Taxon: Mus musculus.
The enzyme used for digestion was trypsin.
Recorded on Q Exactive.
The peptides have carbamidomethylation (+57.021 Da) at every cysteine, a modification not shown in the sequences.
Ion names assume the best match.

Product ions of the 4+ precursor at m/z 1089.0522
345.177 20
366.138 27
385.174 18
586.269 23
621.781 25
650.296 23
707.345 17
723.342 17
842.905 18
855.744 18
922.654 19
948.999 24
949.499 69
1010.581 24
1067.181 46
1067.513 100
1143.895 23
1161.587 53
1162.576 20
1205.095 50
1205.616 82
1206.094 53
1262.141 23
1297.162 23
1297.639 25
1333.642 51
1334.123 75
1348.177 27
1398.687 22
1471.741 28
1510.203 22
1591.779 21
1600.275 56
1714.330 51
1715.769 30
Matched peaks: 1010.581 [y9]; 948.999 [y16++]; 1161.587 [y19++ +FYD]; 1205.095 [y20++ +S]; 1297.162 [y22++ +AL]; 1471.741 [y25++ +FTT]; 1600.275 [y27++ +PC]; 1067.181 [y27+++]; 1714.330 [y29++ +PM]; 1591.779 [y27-NH3++]; 345.177 [int(STGV)]; 1067.513 [y27+++ iso1]
Rank 1: VISTGVQAGIPMPCFTTALSFYDGYRHEMLPANLIQAQR
Estimated confidence: weak
Runners-up: n/a
Neutral mass: 4352.180 Da